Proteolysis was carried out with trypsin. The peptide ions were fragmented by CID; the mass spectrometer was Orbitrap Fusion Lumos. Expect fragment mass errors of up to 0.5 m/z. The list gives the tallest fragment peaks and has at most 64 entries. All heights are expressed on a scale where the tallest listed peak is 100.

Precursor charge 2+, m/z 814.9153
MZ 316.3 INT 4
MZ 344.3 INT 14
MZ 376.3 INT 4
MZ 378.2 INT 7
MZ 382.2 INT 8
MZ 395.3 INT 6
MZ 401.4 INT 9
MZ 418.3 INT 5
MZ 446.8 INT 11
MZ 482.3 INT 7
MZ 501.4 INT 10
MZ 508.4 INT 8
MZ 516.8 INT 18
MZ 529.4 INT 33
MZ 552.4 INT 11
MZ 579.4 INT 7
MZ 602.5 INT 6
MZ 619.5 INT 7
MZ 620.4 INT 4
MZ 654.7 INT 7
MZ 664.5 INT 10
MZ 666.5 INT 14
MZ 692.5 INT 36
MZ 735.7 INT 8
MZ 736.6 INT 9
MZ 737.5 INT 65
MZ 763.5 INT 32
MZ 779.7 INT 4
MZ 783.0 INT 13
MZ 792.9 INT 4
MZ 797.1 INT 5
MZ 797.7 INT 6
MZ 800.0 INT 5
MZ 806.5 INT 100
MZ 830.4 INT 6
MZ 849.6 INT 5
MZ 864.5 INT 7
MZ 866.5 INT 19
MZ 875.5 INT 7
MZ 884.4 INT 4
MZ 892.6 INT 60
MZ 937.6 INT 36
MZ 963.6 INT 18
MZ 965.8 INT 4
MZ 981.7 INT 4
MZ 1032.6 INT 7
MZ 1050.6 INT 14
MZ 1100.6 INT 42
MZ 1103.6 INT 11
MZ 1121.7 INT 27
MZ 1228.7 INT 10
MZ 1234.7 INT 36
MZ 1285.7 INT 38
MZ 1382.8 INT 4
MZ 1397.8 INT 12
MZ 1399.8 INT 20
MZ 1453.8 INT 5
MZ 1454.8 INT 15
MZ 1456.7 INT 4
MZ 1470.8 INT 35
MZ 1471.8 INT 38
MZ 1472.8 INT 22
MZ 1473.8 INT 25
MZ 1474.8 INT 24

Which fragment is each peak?
316.3 is a1; 344.3 is b1; 378.2 is y3-17; 395.3 is y3; 401.4 is b2; 501.4 is a3; 508.4 is y4; 529.4 is b3; 579.4 is y5; 664.5 is a4; 666.5 is y6; 692.5 is b4; 737.5 is y7; 763.5 is b5; 849.6 is y8-17; 864.5 is a6; 866.5 is y8; 875.5 is b6-17; 892.6 is b6; 937.6 is y9; 963.6 is b7; 1032.6 is b8-18; 1050.6 is b8; 1100.6 is y10; 1103.6 is b9-18; 1121.7 is b9; 1228.7 is y11; 1234.7 is b10; 1285.7 is y12; 1397.8 is b11; 1454.8 is b12

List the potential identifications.
[+229.1629]-NGQYAEASALYGR
Reliability: secure, 99%

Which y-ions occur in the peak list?
y3, y4, y5, y6, y7, y8, y9, y10, y11 and y12.